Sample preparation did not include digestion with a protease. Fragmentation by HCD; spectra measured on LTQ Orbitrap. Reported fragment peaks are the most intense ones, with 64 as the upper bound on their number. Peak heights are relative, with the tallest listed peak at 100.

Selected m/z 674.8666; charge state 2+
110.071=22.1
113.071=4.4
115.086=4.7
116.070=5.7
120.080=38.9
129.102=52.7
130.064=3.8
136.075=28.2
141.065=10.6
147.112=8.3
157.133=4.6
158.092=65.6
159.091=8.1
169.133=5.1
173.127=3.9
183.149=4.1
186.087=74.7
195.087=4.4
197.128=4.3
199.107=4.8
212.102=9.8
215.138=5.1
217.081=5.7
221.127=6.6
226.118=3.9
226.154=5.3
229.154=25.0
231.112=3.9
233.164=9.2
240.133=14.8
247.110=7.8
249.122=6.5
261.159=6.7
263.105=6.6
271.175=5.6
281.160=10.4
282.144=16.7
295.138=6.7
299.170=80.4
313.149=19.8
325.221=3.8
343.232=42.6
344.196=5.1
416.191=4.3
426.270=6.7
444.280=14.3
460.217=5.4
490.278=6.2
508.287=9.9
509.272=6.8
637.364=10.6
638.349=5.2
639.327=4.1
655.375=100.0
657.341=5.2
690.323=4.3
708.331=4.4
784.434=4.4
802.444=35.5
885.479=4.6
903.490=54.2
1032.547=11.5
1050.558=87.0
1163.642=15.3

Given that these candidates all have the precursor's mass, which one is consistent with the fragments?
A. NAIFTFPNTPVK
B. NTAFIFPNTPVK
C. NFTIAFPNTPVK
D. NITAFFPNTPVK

Candidate A.

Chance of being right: 0.99
Assignments: 655.375 -> y6, 1050.558 -> y9, 299.170 -> b3, 186.087 -> b2, 158.092 -> a2, 903.490 -> y8, 129.102 -> y1-H2O, 343.232 -> y3, 120.080 -> immonium F, 802.444 -> y7, 229.154 -> y2-NH3, 313.149 -> internal-PNT, 282.144 -> b3-NH3, 1163.642 -> y10, 444.280 -> y4, 1032.547 -> y9-H2O, 637.364 -> y6-H2O, 281.160 -> b3-H2O, 212.102 -> internal-PN, 233.164 -> internal-IF-CO, 147.112 -> y1, 509.272 -> internal-IFTF, 261.159 -> internal-IF, 426.270 -> y4-H2O, 295.138 -> internal-PNT-H2O, 221.127 -> internal-FT-CO, 249.122 -> internal-FT, 271.175 -> a3, 460.217 -> internal-TFPN, 638.349 -> y6-NH3, 169.133 -> internal-PV-CO, 199.107 -> internal-TP, 885.479 -> y8-H2O, 784.434 -> y7-H2O, 197.128 -> internal-PV, 231.112 -> internal-FT-H2O, 325.221 -> y3-H2O